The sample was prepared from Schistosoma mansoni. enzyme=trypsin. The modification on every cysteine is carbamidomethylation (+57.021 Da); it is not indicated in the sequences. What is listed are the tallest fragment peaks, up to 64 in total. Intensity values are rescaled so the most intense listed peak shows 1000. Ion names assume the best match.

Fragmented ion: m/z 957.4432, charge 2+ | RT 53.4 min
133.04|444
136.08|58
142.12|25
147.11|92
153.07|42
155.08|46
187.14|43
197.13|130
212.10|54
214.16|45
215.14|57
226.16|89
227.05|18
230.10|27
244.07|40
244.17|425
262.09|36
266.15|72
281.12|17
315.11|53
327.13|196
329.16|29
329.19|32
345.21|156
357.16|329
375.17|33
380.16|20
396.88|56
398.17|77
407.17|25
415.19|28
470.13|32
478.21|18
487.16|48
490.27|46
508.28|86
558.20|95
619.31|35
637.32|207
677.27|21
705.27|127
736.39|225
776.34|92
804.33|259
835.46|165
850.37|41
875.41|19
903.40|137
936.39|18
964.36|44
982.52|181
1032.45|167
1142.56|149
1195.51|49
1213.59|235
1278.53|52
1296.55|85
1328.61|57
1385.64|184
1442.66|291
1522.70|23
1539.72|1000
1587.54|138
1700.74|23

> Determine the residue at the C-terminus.
Lysine [K].

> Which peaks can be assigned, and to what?
| m/z | ion |
|---|---|
| 147.11 | y1 +K |
| 244.17 | y2 +P |
| 345.21 | y3 +T |
| 508.28 | y4 +Y |
| 637.32 | y5 +E |
| 736.39 | y6 +V |
| 835.46 | y7 +V |
| 982.52 | y8 +F |
| 1142.56 | y9 +C |
| 1213.59 | y10 +A |
| 1328.61 | y11 +D |
| 1385.64 | y12 +G |
| 1442.66 | y13 +G |
| 1539.72 | y14 +P |
| 850.37 | y15++ +C |
| 215.14 | b2 +IT |
| 375.17 | b3 +C |
| 226.16 | y2-H2O |
| 490.27 | y4-H2O |
| 619.31 | y5-H2O |
| 1522.70 | y14-NH3 |
| 197.13 | b2-H2O |
| 357.16 | b3-H2O |
| 187.14 | a2 |
| 155.08 | internal-PG |
| 212.10 | internal-PGG |
| 244.07 | internal-TC-H2O |
| 262.09 | internal-TC |
| 315.11 | internal-CPG |
| 327.13 | internal-PGGD |
| 398.17 | internal-PGGDA |
| 407.17 | internal-CFV |
| 478.21 | internal-ACFV |
| 558.20 | internal-PGGDAC |
| 136.08 | immonium Y |

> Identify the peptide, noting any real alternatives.
  ITCPGGDACFVVEYTPK (0.99)